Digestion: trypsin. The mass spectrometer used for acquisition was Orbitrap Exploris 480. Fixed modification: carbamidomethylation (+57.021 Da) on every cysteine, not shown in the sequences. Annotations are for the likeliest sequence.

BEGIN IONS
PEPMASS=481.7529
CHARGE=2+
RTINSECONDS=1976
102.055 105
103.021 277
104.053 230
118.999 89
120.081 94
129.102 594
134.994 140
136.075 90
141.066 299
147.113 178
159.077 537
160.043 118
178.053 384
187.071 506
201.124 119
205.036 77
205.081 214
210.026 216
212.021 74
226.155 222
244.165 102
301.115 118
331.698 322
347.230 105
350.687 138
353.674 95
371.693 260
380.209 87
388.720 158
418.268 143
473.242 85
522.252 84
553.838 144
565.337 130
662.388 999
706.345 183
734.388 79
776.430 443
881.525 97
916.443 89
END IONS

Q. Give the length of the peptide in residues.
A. It has 9 residues.

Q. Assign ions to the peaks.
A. 147.113 -> y1 +K | 347.230 -> y3 +TV | 418.268 -> y4 +A | 565.337 -> y5 +F | 662.388 -> y6 +P | 331.698 -> y6^2 | 776.430 -> y7 +N | 388.720 -> y7^2 | 187.071 -> b2 +GE | 301.115 -> b3 +N | 129.102 -> y1-H2O | 201.124 -> y4-NH3^2 | 380.209 -> y7-NH3^2 | 159.077 -> a2 | 473.242 -> prec-NH3^2 | 102.055 -> immonium E | 120.081 -> immonium F

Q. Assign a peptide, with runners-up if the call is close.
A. GENPFATVK [0.99]

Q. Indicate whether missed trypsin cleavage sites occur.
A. The peptide contains none.

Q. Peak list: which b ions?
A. b2 and b3.

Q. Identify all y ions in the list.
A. y1, y3, y4, y5, y6 and y7.